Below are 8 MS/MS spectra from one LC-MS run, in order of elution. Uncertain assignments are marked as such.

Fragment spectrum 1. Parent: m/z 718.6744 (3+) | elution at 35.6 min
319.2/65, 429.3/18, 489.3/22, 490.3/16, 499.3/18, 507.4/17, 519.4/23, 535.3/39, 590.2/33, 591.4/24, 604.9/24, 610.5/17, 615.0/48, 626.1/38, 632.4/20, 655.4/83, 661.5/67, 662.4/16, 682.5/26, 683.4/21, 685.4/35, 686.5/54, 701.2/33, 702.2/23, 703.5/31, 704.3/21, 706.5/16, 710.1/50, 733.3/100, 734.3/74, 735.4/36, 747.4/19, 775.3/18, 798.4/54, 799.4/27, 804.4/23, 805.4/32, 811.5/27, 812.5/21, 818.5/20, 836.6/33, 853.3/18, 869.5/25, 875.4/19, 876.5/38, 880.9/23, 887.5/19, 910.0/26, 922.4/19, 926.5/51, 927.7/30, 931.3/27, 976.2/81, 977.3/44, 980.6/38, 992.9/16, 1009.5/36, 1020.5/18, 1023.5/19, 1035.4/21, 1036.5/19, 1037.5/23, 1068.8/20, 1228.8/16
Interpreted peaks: [(319.2, "y(3) +N(+0.98)GK"), (519.4, "y(5) +SI"), (590.2, "y(6) +A"), (661.5, "y(7) +A"), (798.4, "y(8) +H"), (869.5, "y(9) +A"), (499.3, "y(10)++ +Q"), (615.0, "y(12)++ +C(+57.02)A"), (931.3, "y(17)++"), (980.6, "y(18)++ +V"), (535.3, "b(5)"), (682.5, "b(6) +F"), (811.5, "b(7) +E"), (926.5, "b(8) +D"), (747.4, "b(13)++"), (818.5, "b(15)++ +AA"), (976.2, "b(18)++ +SIN(+0.98)"), (507.4, "a(5)"), (662.4, "y(7) iso1"), (799.4, "y(8) iso1"), (927.7, "b(8) iso1")]
Assignment: HGVQLFEDC(+57.02)AQAHAASIN(+0.98)GK, probability 98%
Modifications: carbamidomethylation on C9 and deamidation on N18 | Elemental formula: C91H140N28O31S | Explained intensity: 37% | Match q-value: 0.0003

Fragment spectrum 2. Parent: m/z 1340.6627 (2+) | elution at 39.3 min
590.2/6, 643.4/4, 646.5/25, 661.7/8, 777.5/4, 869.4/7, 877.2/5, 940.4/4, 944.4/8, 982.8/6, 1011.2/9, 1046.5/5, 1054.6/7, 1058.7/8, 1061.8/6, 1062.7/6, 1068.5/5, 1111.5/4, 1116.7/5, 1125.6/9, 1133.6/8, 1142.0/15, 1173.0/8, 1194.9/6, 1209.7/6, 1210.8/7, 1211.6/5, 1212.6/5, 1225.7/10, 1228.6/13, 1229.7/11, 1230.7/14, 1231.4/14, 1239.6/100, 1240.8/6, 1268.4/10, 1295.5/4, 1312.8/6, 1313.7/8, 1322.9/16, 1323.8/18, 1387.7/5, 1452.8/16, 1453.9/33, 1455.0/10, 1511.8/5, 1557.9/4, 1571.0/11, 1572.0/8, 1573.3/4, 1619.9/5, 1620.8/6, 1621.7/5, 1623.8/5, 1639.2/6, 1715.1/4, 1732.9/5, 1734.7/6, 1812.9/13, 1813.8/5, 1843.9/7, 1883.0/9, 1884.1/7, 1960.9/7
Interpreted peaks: [(590.2, "y(6)"), (869.4, "y(9) +AHA"), (1068.5, "y(11) +AQ"), (1228.6, "y(12) +C(+57.02)"), (1619.9, "y(15) +FED"), (1732.9, "y(16) +L"), (1142.0, "y(21)++"), (1061.8, "b(10)"), (1452.8, "b(13) +FED"), (1883.0, "b(17)"), (643.4, "y(7)-H2O"), (1211.6, "y(12)-NH3"), (1843.9, "y(17)-NH3"), (1225.7, "y(23)-H2O++"), (646.5, "b(6)-H2O"), (1229.7, "y(12) iso1"), (1884.1, "b(17) iso1")]
Assignment: VIADKHGVQLFEDC(+57.02)AQAHAASIN(+0.98)GK, probability 60%; or VIADKHGVQLFEDC(+57.02)AQ(+0.98)AHAASINGK, probability 10%; or other, probability 30%
Same sequence; the site is what is uncertain.

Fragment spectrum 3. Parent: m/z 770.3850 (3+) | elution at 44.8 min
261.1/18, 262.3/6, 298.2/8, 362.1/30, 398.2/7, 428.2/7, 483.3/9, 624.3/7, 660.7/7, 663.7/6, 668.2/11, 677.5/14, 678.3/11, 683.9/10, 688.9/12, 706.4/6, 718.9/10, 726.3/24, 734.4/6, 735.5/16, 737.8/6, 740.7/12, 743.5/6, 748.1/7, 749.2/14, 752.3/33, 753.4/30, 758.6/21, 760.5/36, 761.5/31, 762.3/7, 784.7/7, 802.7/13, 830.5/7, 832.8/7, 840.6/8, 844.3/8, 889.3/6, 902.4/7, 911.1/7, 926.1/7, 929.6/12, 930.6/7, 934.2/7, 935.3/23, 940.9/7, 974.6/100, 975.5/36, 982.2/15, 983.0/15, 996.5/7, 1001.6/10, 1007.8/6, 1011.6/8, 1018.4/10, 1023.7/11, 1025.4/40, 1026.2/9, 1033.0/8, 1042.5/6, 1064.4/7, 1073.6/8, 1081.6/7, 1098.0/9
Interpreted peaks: [(428.2, "y(4)"), (1001.6, "y(10)"), (740.7, "y(14)++"), (926.1, "y(18)++"), (974.6, "y(19)++ +P"), (1025.4, "y(20)++ +T"), (683.9, "y(20)+++"), (1081.6, "y(21)++ +L"), (261.1, "b(2) +M(+15.99)L"), (362.1, "b(3) +T"), (758.6, "b(7)")]
Assignment: M(+15.99)LTPSVIAQVN(+0.98)HDMAGQAPSPK, probability 50%; or M(+15.99)LTPSVIAQ(+0.98)VNHDMAGQAPSPK, probability 35%; or M(+15.99)LTPSVIAQVNHDMAGQ(+0.98)APSPK, probability 5%
Same sequence; the site is what is uncertain.

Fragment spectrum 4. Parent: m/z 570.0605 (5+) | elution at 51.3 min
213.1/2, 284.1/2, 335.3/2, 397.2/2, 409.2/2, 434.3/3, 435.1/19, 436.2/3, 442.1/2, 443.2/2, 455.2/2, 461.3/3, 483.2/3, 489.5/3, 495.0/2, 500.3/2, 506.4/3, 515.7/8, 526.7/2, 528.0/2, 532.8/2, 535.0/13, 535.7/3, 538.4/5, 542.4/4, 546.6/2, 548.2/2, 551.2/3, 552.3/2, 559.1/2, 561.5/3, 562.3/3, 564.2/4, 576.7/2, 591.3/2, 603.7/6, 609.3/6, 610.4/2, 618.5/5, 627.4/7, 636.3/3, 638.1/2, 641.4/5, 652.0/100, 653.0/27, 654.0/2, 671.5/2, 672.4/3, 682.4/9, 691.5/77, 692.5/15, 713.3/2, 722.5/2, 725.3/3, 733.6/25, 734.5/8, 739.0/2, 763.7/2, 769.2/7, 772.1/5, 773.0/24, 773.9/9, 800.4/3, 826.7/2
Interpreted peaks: [(652.0, "y(11)++"), (733.6, "y(12)++ +Y"), (483.2, "b(4)"), (691.5, "b(12)++"), (773.0, "b(13)++ +Y"), (515.7, "b(13)+++"), (682.4, "b(12)-H2O++")]
Assignment: HMTIWGN(+0.98)HSSTQYPDLFHTEVC(+57.02)GK, probability 50%; or HMTIWGNHSSTQ(+0.98)YPDLFHTEVC(+57.02)GK, probability 15%; or other, probability 35%
Same sequence; the site is what is uncertain.

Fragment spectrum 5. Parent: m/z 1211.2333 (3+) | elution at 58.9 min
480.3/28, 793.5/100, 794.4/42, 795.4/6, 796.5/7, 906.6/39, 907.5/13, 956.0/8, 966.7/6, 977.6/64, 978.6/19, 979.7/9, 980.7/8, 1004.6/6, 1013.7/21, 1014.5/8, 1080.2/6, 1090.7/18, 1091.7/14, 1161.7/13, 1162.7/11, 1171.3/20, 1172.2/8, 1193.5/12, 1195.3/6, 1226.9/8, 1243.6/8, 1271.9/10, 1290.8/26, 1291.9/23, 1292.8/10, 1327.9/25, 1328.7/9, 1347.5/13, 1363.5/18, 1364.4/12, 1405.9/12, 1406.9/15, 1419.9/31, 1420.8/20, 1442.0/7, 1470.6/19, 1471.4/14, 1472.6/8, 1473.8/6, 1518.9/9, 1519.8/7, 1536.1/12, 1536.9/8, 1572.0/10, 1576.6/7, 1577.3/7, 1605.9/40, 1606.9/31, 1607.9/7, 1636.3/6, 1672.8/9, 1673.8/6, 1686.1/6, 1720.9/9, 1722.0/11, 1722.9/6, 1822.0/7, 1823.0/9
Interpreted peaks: [(480.3, "y(4)"), (793.5, "y(7) +PTD"), (906.6, "y(8) +L"), (977.6, "y(9) +A"), (1090.7, "y(10) +I"), (1161.7, "y(11) +A"), (1290.8, "y(12) +E"), (1405.9, "y(13) +D"), (1518.9, "y(14) +L"), (1605.9, "y(15) +S"), (1720.9, "y(16) +N(+0.98)"), (1822.0, "y(17) +T"), (1080.2, "y(20)++ +SLH"), (1195.3, "y(22)++ +TQ(+0.98)"), (1406.9, "y(26)++"), (1470.6, "y(28)++ +GA"), (1572.0, "y(30)++ +AM"), (1636.3, "y(31)++ +E"), (1686.1, "y(32)++ +V"), (1243.6, "b(12)"), (1673.8, "b(16)"), (1271.9, "b(24)++"), (1419.9, "b(27)++ +IAL"), (794.4, "y(7) iso1"), (907.5, "y(8) iso1"), (978.6, "y(9) iso1"), (1091.7, "y(10) iso1"), (1162.7, "y(11) iso1"), (1291.9, "y(12) iso1"), (1519.8, "y(14) iso1"), (1606.9, "y(15) iso1"), (1722.0, "y(16) iso1"), (1823.0, "y(17) iso1")]
Assignment: TC(+57.02)VEAMGATQGHTQ(+0.98)SLHTN(+0.98)SLDEAIALPTDFSAR, probability 65%; or TC(+57.02)VEAMGATQ(+0.98)GHTQSLHTN(+0.98)SLDEAIALPTDFSAR, probability 5%; or other, probability 30%
Same sequence; the site is what is uncertain.

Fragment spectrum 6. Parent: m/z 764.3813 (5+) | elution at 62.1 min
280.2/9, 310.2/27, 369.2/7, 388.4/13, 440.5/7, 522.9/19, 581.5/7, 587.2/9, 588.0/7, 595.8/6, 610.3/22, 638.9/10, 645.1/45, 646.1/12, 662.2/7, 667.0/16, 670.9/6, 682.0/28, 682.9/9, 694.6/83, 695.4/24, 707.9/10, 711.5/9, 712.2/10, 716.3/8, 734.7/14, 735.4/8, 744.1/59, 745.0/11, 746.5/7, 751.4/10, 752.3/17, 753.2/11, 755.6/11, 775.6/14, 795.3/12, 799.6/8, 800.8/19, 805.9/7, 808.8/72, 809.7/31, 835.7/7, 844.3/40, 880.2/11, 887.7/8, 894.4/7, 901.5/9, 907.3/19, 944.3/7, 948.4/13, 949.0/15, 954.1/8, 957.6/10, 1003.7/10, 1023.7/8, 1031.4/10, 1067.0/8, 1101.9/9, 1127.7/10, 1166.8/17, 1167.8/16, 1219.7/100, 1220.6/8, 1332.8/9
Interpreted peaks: [(775.6, "y(6)"), (388.4, "y(6)++"), (522.9, "y(9)++ +PGN(+0.98)"), (645.1, "y(11)++ +DE"), (694.6, "y(12)++ +V"), (744.1, "y(13)++ +V"), (1003.7, "y(18)++"), (369.2, "b(7)++"), (752.3, "b(13)++"), (907.3, "b(16)++ +LPV"), (957.6, "b(17)++ +T"), (638.9, "b(17)+++"), (1031.4, "b(18)++ +F"), (1067.0, "b(19)++ +A"), (711.5, "b(19)+++"), (1166.8, "b(21)++ +AE"), (808.8, "b(14)++ or y(14)++"), (844.3, "b(23)+++ or y(15)++"), (1101.9, "b(20)++ or y(20)++")]
Assignment: NGVHTLDHEWAENLPVTFAAEVVDEPGN(+0.98)HIPRPR, probability 90%
Modifications: deamidation on N28 | Elemental formula: C169H253N49O53 | Explained intensity: 44% | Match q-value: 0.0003

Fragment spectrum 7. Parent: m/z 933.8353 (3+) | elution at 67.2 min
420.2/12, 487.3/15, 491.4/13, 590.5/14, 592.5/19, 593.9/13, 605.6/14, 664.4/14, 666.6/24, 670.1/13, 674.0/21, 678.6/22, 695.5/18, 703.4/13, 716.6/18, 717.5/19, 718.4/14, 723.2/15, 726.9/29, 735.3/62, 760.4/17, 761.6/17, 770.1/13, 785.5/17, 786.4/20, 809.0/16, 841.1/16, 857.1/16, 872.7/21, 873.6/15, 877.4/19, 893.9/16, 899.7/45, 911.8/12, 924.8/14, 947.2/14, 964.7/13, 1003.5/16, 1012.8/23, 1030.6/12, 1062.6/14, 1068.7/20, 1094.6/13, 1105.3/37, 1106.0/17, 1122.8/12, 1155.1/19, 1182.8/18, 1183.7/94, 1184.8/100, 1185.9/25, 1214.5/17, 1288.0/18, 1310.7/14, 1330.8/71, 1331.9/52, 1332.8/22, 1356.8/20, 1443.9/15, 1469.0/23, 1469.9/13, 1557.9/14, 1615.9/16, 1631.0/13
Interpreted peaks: [(420.2, "y(4)"), (491.4, "y(5) +A"), (703.4, "y(7) +VI"), (760.4, "y(8) +G"), (1183.7, "y(13)"), (592.5, "y(13)++"), (1330.8, "y(14) +F"), (1443.9, "y(15) +I"), (1356.8, "b(13)"), (735.3, "b(14)++ +I"), (809.0, "b(15)++ +F"), (1155.1, "b(23)++"), (1068.7, "y(12)-H2O"), (1331.9, "y(14) iso1")]
Assignment: GTTYHIAQANN(+0.98)ALIFPGVGLGVIASN(+0.98)AK, probability 30%; or GTTYHIAQANNALIFPGVGLGVIASN(+0.98)AK at M+1, probability 25%; or GTTYHIAQAN(+0.98)NALIFPGVGLGVIASN(+0.98)AK, probability 25%; or other, probability 20%

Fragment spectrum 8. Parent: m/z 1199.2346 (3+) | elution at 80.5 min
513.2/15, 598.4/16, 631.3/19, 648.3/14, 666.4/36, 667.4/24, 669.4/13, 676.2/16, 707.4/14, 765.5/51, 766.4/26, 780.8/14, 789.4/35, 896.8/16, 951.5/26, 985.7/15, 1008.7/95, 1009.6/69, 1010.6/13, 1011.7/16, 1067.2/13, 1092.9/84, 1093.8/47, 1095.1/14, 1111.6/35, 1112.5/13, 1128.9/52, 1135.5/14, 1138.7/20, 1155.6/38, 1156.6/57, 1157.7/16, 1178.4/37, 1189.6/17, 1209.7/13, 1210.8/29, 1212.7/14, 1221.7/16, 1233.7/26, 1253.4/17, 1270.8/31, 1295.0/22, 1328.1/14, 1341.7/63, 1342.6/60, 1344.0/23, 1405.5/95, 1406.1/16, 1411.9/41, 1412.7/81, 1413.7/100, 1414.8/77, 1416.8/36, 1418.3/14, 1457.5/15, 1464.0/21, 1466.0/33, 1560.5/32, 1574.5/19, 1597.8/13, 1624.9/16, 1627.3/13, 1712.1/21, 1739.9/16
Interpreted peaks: [(666.4, "y(5)"), (765.5, "y(6) +V"), (951.5, "y(7) +W"), (1008.7, "y(8) +G"), (1155.6, "y(9) +F"), (1092.9, "y(18)++"), (1111.6, "b(10)"), (1210.8, "b(11) +V"), (1341.7, "b(12) +M"), (1412.7, "b(13) +A"), (1295.0, "b(23)++"), (1466.0, "b(26)++ +GWV"), (1138.7, "y(9)-NH3"), (766.4, "y(6) iso1"), (1009.6, "y(8) iso1"), (1112.5, "b(10) iso1"), (1342.6, "b(12) iso1")]
Assignment: HLAWSWGSN(+0.98)AVMAPSFDNPEELFGWVNTYLR, probability 50%; or HLAWSWGSNAVMAPSFDN(+0.98)PEELFGWVNTYLR, probability 20%; or other, probability 30%
Same sequence; the site is what is uncertain.

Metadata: Species: Cutibacterium granulosum DSM 20700. Proteolysis was carried out with trypsin. Mass spectrometer: Orbitrap Fusion Lumos. Fragmentation method: CID. MS2 resolution: low (0.5 m/z tolerance).